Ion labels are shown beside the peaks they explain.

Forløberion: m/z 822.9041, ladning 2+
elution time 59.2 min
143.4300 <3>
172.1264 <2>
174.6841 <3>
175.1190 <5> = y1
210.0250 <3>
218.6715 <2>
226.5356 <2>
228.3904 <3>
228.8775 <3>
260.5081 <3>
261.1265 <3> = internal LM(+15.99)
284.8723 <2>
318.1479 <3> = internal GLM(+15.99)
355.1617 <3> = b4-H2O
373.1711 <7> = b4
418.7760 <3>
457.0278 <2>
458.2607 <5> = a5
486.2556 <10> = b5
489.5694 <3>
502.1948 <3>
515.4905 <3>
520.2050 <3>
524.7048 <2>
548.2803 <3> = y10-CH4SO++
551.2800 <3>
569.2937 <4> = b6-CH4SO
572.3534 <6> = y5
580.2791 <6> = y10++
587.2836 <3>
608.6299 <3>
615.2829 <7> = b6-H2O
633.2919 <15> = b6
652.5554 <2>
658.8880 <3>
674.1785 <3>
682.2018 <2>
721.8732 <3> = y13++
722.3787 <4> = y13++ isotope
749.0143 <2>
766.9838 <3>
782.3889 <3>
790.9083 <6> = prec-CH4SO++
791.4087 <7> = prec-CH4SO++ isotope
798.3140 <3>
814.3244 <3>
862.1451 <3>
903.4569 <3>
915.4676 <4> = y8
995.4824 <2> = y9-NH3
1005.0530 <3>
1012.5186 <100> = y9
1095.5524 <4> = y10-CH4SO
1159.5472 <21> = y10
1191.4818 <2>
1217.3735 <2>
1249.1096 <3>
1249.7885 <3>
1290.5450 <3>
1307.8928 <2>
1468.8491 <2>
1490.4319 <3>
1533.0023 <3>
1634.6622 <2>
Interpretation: SDLGLM(+15.99)PNNDGNIIR
Posterior probability: 0.99
Formula: C67H113N21O25S | Precursor error: -0.0 ppm | Backbone bonds with an ion: 7 of 14 | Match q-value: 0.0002 | Observed mass: 1643.794 Da | Order not fixed by the main ion series: S1-D2, L3-G4, N8-D10, G11-I14

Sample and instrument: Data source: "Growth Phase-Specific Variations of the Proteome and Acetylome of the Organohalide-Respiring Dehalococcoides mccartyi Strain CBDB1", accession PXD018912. Organism: Dehalococcoides mccartyi CBDB1. Recorded for this sample: strain: CBDB1; material: cells; medium: carbonate-buffered synthetic medium with acetate, hydrogen and 1,2,3-trichlorobenzene. Protease for the digest: trypsin.